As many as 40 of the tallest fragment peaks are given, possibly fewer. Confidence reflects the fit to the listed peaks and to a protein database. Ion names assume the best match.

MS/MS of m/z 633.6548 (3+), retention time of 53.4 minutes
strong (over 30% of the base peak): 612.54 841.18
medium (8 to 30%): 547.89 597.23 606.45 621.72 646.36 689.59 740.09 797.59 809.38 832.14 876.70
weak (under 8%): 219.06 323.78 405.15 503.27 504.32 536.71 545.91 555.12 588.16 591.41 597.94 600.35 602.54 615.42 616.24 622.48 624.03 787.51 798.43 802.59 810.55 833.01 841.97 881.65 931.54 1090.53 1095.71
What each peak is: 503.27 (y4), 602.54 (y5 +V), 802.59 (y7 +EA), 931.54 (y8 +E), 547.89 (y9²⁺ +Y), 597.23 (y10²⁺ +V), 689.59 (y12²⁺ +LA), 740.09 (y13²⁺ +T), 797.59 (y14²⁺ +D), 841.18 (y15²⁺ +S), 876.70 (y16²⁺ +A), 219.06 (b2 +M(+15.99)A), 624.03 (y11-H2O²⁺), 832.14 (y15-H2O²⁺)
Leading candidate: M(+15.99)ASDTLAVYEEAVSIKR
Assignment confidence: 99%
Modified residues: oxidation on M1
Elemental formula: C81H135N21O29S
Monoisotopic mass: 1897.9455 Da
Explained intensity: 49%
Backbone bonds with an ion: 11 of 16

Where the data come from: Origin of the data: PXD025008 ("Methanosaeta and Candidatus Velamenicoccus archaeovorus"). Cleavage enzyme: trypsin. Precursors were fragmented using CID; instrument: LTQ Orbitrap Velos. Fragment tolerance: 0.5 m/z.